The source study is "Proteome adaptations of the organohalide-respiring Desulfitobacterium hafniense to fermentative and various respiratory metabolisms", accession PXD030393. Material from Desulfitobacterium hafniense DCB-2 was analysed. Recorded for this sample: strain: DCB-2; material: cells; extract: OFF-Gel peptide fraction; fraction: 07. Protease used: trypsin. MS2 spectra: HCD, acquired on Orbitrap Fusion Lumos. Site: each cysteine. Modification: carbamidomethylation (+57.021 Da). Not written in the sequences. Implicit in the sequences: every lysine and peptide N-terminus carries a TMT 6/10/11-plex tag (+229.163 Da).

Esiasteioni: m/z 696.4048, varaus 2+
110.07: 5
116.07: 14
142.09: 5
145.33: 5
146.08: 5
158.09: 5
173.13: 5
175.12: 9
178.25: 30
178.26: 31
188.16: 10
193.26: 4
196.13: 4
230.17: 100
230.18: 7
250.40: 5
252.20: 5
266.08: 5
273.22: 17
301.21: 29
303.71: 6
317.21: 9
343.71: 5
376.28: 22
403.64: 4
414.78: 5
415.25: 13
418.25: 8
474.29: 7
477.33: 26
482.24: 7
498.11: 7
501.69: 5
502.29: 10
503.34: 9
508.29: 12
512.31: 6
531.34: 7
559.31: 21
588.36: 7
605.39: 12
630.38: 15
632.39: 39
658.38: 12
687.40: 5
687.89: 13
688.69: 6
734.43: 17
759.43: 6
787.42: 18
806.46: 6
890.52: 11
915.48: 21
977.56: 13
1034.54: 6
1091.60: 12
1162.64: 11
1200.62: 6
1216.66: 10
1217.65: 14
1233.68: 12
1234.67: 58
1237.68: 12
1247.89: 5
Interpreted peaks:
ion	m/z
cleaved tag	230.17
b1	301.21
y2	477.33
y1	376.28
b4	559.31
b7	915.48
b6	787.42
y4	734.43
a1	273.22
a5	630.38
y7	977.56
prec-17^2	687.89
b2	415.25
b5	658.38
y3	605.39
y8	1091.60
y6	890.52
b3	502.29
a3	474.29
y3-17	588.36
a6	759.43
prec-18^2	687.40
Proposed peptide: ANSGVEQTK, firm, 99%
Modified residues: only the fixed ones
Formula: C53[13C]8H104N14[15N]2O20
Precursor error: +9.2 ppm
Cleavages seen: 8 of 8
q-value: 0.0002
Protein's organism: Desulfitobacterium hafniense
Measured neutral mass: 1390.795 Da